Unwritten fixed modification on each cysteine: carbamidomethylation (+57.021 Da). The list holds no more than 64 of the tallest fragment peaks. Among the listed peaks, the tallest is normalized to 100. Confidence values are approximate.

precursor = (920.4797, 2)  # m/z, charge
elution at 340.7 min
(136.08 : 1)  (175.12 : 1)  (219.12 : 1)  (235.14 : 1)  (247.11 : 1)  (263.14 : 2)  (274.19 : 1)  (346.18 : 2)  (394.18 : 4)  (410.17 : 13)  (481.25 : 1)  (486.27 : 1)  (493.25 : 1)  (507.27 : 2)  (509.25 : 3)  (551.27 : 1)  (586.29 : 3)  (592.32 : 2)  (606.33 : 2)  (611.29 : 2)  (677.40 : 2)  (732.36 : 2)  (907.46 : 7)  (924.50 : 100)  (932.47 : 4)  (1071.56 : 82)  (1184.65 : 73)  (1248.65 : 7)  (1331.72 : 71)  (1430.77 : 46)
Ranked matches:
1. YVM[Oxidation]VFLFPAGIFYTR	0.99
Precursor error: +1.0 ppm | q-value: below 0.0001 | Taxon: Toxoplasma gondii | Observed mass: 1838.945 Da | Order not fixed by the main ion series: Y1-V2, P8-I11, F12-T14
Ion assignments: {"136.08": "immonium Y", "175.12": "y1", "219.12": "int VM[Oxidation]-CO", "235.14": "a2", "247.11": "int VM[Oxidation]", "263.14": "b2", "346.18": "b3-CH4SO", "394.18": "int M[Oxidation]VF", "410.17": "b3", "481.25": "a4", "486.27": "int PAGIF", "493.25": "int VM[Oxidation]VF", "507.27": "int M[Oxidation]VFL", "509.25": "b4", "586.29": "y4", "907.46": "y8-NH3", "924.50": "y8", "1071.56": "y9", "1184.65": "y10", "1331.72": "y11", "1430.77": "y12"}

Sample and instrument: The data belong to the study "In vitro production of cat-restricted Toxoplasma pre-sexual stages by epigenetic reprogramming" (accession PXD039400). Organisms in this study: Homo sapiens and Toxoplasma gondii RH. Conditions of this sample: strain: RH AP2XII-1 mAID / AP2XI-2 mAID; material: infected human foreskin fibroblast cells; genotype: AP2XII-1 and AP2XI-2 conditional double knockdown (auxin-inducible degron); treatment: indole-3-acetic acid (AP2 depletion); time: 48 h; medium: DMEM with 10% fetal bovine serum. Proteolysis was carried out with trypsin. Spectra from Q Exactive HF.